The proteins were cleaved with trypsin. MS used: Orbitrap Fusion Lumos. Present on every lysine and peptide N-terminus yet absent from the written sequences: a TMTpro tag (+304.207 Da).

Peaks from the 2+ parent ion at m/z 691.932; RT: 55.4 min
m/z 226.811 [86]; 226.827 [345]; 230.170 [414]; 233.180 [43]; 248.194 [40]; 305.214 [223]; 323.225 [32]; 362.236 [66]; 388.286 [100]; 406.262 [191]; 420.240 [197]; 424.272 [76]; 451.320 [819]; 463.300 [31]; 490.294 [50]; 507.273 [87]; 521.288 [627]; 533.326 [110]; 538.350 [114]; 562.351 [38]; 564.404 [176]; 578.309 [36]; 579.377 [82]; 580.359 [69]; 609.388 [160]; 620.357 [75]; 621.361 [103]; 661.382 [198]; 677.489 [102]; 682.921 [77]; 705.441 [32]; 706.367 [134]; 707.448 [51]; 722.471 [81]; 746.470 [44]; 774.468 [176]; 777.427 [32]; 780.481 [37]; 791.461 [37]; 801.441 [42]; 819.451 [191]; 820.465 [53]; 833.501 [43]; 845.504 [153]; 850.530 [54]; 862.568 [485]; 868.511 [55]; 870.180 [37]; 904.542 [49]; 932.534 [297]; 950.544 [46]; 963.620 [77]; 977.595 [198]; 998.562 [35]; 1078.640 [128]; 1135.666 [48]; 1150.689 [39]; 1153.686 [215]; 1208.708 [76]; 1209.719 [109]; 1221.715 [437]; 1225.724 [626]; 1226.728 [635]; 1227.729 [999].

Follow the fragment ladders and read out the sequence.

With a charge of 2+, the precursor at m/z 691.932 amounts to 1381.849 Da as a neutral molecule.

y series (read from the C-terminus; start 19.018, water plus a proton):
y1 451.320: +432.302 = K(+304.21)
y2 538.350: +87.030 = S
y3 609.388: +71.038 = A
y4 722.471: +113.083 = L/I
y5 850.530: +128.059 = Q
y6 963.620: +113.090 = L/I
MH+ exceeds the last y ion by 419.24, corresponding to D with the terminal +304.21

b series, read from the N-terminus, beginning at a proton (1.007):
b1 420.240: +419.233 = D with the terminal +304.21
b2 533.326: +113.086 = L/I
b3 661.382: +128.056 = Q
b4 774.468: +113.086 = L/I
b5 845.504: +71.036 = A
b6 932.534: +87.030 = S
Taking water and the last b ion from MH+ leaves 432.31 = K(+304.21)

With a calculated mass of 1381.843 Da, DIQIASK is the matched peptide. The masses do not tell L from I, so that choice is not read from the ladders.

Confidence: 90%
What each peak is: 451.32 = y1, 932.53 = b6, 305.21 = cleaved tag, 661.38 = b3, 420.24 = b1, 774.47 = b4, 609.39 = y3, 845.50 = b5, 538.35 = y2, 533.33 = b2, 722.47 = y4, 682.92 = p-H2O++, 963.62 = y6, 850.53 = y5, 904.54 = a6, 746.47 = a4, 833.50 = y5-NH3, 705.44 = y4-NH3